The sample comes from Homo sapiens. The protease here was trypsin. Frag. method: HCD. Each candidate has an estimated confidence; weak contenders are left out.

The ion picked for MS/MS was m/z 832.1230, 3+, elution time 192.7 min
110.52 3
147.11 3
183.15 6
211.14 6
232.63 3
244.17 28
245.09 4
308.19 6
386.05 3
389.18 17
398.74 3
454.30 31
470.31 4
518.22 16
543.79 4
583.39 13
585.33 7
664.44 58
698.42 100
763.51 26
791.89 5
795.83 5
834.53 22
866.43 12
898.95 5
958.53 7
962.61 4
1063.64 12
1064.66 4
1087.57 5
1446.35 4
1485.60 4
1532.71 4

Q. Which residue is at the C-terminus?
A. K = lysine.

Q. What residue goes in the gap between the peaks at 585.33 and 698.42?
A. Between the peaks lies a gap of 113.09, matching leucine or isoleucine (L/I), for which the residue mass is 113.08.

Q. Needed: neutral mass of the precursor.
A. 2493.347 Da, from (m/z − 1.00728) × 3.

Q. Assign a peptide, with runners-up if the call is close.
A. DLRTVIPYQESETQAVPLPLPK
Chance of being right: 99%

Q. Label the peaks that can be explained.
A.
147.11 y1
244.17 y2
454.30 y4
664.44 y6
763.51 y7
834.53 y8
962.61 y9
1063.64 y10
585.33 b5
698.42 b6
958.53 b8
543.79 b9^2
866.43 b15^2
183.15 internal IP-CO
211.14 internal IP
308.19 internal PLP
389.18 internal PYQ
470.31 internal LRTV
518.22 internal PYQE

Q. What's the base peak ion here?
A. m/z 698.42, ion b6, the first 6 residues (DLRTVI), charge 1+.